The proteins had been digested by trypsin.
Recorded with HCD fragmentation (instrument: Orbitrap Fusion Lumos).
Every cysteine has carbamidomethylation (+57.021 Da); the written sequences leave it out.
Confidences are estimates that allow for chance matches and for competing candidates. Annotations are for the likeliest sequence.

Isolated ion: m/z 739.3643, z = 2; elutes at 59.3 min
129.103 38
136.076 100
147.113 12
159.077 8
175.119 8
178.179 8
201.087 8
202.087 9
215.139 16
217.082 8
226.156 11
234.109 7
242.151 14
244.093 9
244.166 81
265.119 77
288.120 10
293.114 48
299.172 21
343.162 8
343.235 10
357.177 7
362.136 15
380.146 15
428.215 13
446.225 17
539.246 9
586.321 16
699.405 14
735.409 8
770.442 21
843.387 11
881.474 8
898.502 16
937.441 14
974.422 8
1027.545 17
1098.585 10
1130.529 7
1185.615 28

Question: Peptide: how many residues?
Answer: Length: 13 residues.

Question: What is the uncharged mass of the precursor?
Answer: 1476.714 Da, from (m/z − 1.00728) × 2.

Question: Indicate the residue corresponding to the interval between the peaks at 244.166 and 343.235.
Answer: It works out to 99.069, which fits valine (V) (residue mass 99.068).

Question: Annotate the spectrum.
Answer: {"y1+": 147.113, "y2+": 244.166, "y3+": 343.235, "y5+": 586.321, "y6+": 699.405, "y7+": 770.442, "y8+": 898.502, "y9+": 1027.545, "y10+": 1098.585, "y11+": 1185.615, "b2+": 293.114, "b3+": 380.146, "y1-H2O+": 129.103, "y2-H2O+": 226.156, "y8-NH3+": 881.474, "b3-H2O+": 362.136, "a2+": 265.119, "internal SA": 159.077, "internal AE": 201.087, "internal ES": 217.082, "internal NE": 244.093, "internal ESA": 288.120, "internal ALN": 299.172, "internal NEV": 343.162, "internal LNE": 357.177, "internal ALNE": 428.215, "Y immonium": 136.076}

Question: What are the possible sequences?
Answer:
1. YESAEQALNEVPK - 0.99

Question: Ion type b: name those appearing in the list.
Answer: b2 and b3.

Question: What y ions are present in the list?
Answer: y1, y2, y3, y5, y6, y7, y8, y9, y10 and y11.